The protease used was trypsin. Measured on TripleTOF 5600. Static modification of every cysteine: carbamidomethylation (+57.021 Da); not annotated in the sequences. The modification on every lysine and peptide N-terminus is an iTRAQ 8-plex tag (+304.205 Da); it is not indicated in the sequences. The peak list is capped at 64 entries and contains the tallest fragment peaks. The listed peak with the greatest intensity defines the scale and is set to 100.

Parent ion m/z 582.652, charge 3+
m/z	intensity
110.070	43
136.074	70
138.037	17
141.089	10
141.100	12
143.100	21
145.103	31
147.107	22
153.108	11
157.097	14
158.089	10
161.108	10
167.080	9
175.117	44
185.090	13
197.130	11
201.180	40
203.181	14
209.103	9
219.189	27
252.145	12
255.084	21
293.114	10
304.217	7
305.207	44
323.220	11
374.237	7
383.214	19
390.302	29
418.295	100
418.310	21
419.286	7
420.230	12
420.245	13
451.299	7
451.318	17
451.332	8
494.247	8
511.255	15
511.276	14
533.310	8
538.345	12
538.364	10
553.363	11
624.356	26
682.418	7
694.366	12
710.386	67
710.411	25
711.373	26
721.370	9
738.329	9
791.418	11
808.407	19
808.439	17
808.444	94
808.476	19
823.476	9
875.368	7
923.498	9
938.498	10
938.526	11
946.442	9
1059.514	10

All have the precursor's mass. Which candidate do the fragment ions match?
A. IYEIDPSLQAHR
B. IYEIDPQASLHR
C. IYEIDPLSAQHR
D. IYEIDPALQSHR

Candidate A: IYEIDPSLQAHR. Count of matched b and y ions: 9 for A, 6 for B, 7 for C and 6 for D.

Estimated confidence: firm, 99%
Assigned peaks: 110.070 [immonium H], 136.074 [immonium Y], 157.097 [int PS-CO], 158.089 [y1-NH3], 167.080 [int PS-H2O], 175.117 [y1], 185.090 [int PS], 209.103 [int AH], 293.114 [int YE], 383.214 [y3], 390.302 [a1], 418.295 [b1], 494.247 [y4-NH3], 511.276 [y4], 553.363 [a2], 624.356 [y5], 682.418 [a3], 694.366 [y6-NH3], 710.411 [b3], 791.418 [y7-NH3], 808.444 [y7], 823.476 [b4], 938.526 [b5]